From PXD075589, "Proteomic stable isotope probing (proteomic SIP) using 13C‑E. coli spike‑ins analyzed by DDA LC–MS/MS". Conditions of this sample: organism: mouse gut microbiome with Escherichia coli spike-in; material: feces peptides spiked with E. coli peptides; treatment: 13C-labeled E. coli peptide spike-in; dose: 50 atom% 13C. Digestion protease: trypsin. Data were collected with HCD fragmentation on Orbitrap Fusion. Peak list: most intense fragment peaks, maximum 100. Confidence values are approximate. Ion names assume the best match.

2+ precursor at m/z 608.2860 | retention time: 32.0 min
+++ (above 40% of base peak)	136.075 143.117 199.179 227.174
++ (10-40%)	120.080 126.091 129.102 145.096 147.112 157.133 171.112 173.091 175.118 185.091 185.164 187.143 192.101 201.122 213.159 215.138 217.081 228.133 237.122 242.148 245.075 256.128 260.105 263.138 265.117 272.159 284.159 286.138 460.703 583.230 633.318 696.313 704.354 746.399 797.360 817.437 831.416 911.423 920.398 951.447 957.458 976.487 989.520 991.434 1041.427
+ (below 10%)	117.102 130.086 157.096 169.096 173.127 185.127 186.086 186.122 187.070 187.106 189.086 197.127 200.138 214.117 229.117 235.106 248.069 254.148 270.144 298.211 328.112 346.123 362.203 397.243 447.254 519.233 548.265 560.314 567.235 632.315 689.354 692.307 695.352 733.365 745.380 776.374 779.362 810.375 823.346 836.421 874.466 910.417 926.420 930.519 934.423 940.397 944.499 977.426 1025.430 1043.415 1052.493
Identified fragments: {"y1": 175.118, "y5": 560.314, "y6": 689.354, "y7": 836.421, "y8": 951.447, "y9": 1052.493, "b2": 265.117, "y8-NH3": 934.423, "a2": 237.122, "immonium F": 120.080, "immonium Y": 136.075}
Ranking:
#1 YTDFENISAR - 0.90
Modified residues: none; Elemental formula: C53H78N14O19; Calculated monoisotopic mass: 1214.5568 Da; Precursor mass error: +0.6 ppm; Matched intensity: 12%; Bond coverage: 6 of 9; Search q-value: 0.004; Observed mass: 1214.557 Da; Order not fixed by the main ion series: N6-A9
Probable co-eluting peptide: SPVILGVSEGAGK, charge 2, m/z 607.34; its peaks: y1 147.112, b2 185.091, b3 284.159, b4 397.243, y6 548.265, y8 704.354, y9 817.437, y10 930.519